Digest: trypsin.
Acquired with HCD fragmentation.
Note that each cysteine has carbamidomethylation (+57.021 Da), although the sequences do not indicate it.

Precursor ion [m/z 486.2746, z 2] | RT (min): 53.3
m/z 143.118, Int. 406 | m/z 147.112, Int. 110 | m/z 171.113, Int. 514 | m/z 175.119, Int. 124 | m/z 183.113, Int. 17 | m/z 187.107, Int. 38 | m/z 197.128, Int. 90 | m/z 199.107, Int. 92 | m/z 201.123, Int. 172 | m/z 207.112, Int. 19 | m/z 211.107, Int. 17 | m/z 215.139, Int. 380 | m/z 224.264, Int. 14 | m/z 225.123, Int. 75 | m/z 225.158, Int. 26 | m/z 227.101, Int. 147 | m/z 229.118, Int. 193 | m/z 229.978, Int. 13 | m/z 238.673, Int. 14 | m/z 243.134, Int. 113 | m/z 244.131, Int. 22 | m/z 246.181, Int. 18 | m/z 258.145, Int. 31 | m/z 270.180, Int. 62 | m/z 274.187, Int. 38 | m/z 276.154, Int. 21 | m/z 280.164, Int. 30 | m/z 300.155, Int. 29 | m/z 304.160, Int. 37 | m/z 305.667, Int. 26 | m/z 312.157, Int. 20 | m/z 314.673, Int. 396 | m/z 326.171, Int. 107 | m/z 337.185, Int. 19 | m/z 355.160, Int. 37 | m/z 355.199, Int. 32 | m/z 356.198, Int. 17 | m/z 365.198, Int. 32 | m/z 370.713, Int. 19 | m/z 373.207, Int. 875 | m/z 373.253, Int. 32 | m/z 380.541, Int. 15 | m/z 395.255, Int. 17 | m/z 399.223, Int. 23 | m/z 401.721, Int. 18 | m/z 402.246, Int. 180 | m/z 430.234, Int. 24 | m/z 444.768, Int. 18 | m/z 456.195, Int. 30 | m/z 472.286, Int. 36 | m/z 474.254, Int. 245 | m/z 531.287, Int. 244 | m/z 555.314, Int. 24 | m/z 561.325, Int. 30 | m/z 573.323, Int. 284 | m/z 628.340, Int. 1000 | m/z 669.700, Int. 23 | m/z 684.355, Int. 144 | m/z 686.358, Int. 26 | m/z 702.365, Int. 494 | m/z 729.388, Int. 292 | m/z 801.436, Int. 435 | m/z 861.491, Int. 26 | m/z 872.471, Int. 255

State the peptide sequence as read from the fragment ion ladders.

Precursor (2+) at m/z 486.2746: neutral mass 970.535 Da.

The y-ion series, read from the C-terminus, with a start of 19.018 (water plus a proton):
y1 147.112: +128.094 = K
y2 276.154: +129.042 = E
y3 373.207: +97.053 = P
y4 474.254: +101.047 = T
y5 573.323: +99.069 = V
y6 702.365: +129.042 = E
y7 801.436: +99.071 = V
y8 872.471: +71.035 = A
The whole peptide (MH+) lies 99.07 above the last y ion, matching V

We read the b series from the N-terminus, starting from a proton (1.007):
b2 171.113: +170.106 = a mass that would fit A + V, or G + L/I
b3 270.180: +99.067 = V
b4 399.223: +129.043 = E

Calculated mass 970.534 Da; matched peptide VAVEVTPEK.

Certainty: 99%
Annotated peaks: 143.118: a2, 147.112: y1, 171.113: b2, 183.113: internal VT-H2O, 199.107: internal TP, 201.123: internal VT, 227.101: internal PE, 229.118: y4-NH3^2+, 258.145: y2-H2O, 270.180: b3, 276.154: y2, 300.155: internal AVE, 355.199: y3-H2O, 373.207: y3, 399.223: b4, 474.254: y4, 555.314: y5-H2O, 573.323: y5, 684.355: y6-H2O, 702.365: y6, 801.436: y7, 872.471: y8